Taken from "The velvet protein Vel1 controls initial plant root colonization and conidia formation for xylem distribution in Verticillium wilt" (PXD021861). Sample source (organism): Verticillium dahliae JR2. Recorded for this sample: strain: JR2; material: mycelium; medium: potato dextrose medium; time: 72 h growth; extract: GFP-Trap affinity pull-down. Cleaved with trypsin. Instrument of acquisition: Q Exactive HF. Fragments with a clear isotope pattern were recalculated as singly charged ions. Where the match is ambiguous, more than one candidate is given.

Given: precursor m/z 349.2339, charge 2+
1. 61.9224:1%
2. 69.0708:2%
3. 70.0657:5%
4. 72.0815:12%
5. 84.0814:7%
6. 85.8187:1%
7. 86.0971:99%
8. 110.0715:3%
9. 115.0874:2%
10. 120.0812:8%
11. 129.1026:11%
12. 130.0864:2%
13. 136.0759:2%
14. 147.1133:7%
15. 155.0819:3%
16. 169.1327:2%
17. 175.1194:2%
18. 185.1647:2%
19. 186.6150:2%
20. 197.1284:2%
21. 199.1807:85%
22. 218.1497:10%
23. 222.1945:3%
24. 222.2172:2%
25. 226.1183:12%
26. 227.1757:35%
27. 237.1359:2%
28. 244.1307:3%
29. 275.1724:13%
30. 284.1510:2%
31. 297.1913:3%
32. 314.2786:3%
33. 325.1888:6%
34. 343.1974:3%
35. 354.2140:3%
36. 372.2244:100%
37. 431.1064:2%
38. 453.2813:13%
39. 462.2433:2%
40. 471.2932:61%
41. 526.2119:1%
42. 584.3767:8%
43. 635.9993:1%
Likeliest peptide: LIVPGAK (99%)
PTMs: none
Elemental formula: C33H60N8O8
Residues whose order the peaks leave open: none
Annotation:
y1 147.1133
y2 218.1497
y3 275.1724
y4 372.2244
y4^2+ 186.6150
y5 471.2932
y6 584.3767
b2 227.1757
y1-18 129.1026
y1-17 130.0864
y4-18 354.2140
a2 199.1807
internal-PG 155.0819
internal-VP-28 169.1327
internal-VP 197.1284
internal-PGA 226.1183
internal-VPGA 325.1888
immonium P 70.0657
immonium V 72.0815
immonium K-17 84.0814
immonium L/I 86.0971